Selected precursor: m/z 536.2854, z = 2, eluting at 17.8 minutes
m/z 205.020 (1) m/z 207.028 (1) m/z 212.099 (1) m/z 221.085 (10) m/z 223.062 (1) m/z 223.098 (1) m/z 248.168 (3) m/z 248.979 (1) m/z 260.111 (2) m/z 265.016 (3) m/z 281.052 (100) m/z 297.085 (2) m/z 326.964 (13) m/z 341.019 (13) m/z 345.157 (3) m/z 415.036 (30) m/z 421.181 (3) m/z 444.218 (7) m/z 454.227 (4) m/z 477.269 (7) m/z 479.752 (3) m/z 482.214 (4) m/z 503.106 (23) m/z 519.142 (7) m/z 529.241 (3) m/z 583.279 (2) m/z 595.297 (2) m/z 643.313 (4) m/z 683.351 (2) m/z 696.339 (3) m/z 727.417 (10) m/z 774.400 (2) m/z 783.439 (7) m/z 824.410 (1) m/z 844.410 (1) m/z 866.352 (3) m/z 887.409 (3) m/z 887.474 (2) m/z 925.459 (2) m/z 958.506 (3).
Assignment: IAC[Carbamidomethyl]HLTQTK
P(correct): 0.90
PTMs: carbamidomethylation on C3 | Formula: C45H78N14O14S | Calculated monoisotopic mass: 1070.5543 Da | Mass error: +1.8 ppm | Matched intensity: 14% | Backbone bonds with an ion: 7 of 8 | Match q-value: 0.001 | Precursor neutral mass: 1070.556 Da | Residues the ladder does not order: I1-A2
Marked peaks: b3 345.157, y7++ 444.218, b8-H2O++ 454.227, y4 477.269, b4 482.214, b5 595.297, b6 696.339, y6 727.417, b7 824.410, b8 925.459

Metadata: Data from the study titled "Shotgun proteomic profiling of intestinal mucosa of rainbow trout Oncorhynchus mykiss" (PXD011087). Species sampled: Oncorhynchus mykiss. Sample conditions: material: posterior intestinal mucosa; treatment: mock exposure (sterile tryptic soya broth); time: 3 days post exposure; extract: FASP tryptic digest. Protease used: trypsin. For these measurements the instrument was TripleTOF 5600.